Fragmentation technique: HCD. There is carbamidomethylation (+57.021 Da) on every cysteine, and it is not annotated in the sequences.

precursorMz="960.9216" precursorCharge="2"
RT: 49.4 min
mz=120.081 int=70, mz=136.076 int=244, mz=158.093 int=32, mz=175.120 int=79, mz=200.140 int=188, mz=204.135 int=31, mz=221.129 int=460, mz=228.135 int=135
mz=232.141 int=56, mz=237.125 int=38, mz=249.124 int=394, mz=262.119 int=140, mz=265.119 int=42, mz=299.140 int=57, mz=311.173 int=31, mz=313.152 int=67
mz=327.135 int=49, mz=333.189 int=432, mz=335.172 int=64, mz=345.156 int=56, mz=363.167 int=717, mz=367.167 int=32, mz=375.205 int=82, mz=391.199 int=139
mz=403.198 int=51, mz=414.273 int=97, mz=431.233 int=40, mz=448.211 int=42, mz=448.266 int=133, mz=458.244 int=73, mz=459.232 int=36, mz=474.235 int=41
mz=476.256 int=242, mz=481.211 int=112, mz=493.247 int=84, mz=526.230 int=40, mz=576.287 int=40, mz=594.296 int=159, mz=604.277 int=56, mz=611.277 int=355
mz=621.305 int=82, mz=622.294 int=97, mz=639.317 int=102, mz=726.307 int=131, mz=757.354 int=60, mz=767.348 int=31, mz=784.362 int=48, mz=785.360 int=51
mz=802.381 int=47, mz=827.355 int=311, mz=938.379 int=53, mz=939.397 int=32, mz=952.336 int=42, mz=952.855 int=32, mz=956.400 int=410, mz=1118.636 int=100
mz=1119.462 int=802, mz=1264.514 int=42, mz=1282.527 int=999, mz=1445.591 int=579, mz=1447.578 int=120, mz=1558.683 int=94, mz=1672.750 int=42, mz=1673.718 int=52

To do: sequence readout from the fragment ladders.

The precursor m/z of 960.9216 at charge 2+ translates to a neutral mass of 1919.829 Da.

y ladder from the C-terminus, baseline water + proton = 19.018:
y1 175.120: +156.102 = R
y2 232.141: +57.021 = G
y3 333.189: +101.048 = T
y5 611.277: +278.088 = a gap that fits D + Y, or M + M(+15.99) (order open)
y6 726.307: +115.030 = D
y7 827.355: +101.048 = T
y8 956.400: +129.045 = E
y9 1119.462: +163.062 = Y
y10 1282.527: +163.065 = Y
y11 1445.591: +163.064 = Y
y12 1558.683: +113.092 = L/I
From the last y ion to the whole peptide (MH+): 362.15 = an unresolved gap

We read the b series from the N-terminus, starting from a proton (1.007):
b2 249.124: +248.117 = a gap that fits F + T (order open)
b3 363.167: +114.043 = N
b4 476.256: +113.089 = L/I
b5 639.317: +163.061 = Y
b6 802.381: +163.064 = Y

Reading, N- to C-terminus: <248.117>NLYYYETD<278.088>TGR (unresolved stretches are given as masses). Each L may be isoleucine.

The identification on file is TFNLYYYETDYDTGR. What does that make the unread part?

TF accounts for the 248.117 gap (calc. 248.116).
YD accounts for the 278.088 gap (calc. 278.090).
Its calculated mass is 1919.821 Da, and the precursor gives 1919.829.

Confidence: near certain, 99%
Annotation: 1282.53 y10, 1119.46 y9, 363.17 b3, 1445.59 y11, 221.13 a2, 333.19 y3, 956.40 y8, 249.12 b2, 611.28 y5, 827.36 y7, 136.08 imm(Y), 476.26 b4, 200.14 int(NL-CO), 262.12 int(FN), 391.20 int(NLY), 228.14 int(NL), 726.31 y6, 639.32 b5, 622.29 b5-NH3, 1558.68 y12, 621.31 b5-H2O, 375.21 int(FNL), 175.12 y1, 458.24 b4-H2O, 120.08 imm(F), 335.17 a3, 299.14 int(YY-CO), 232.14 y2, 345.16 b3-H2O, 785.36 b6-NH3, 327.14 int(YY), 784.36 b6-H2O, 802.38 b6, 1264.51 y10-H2O, 158.09 y1-NH3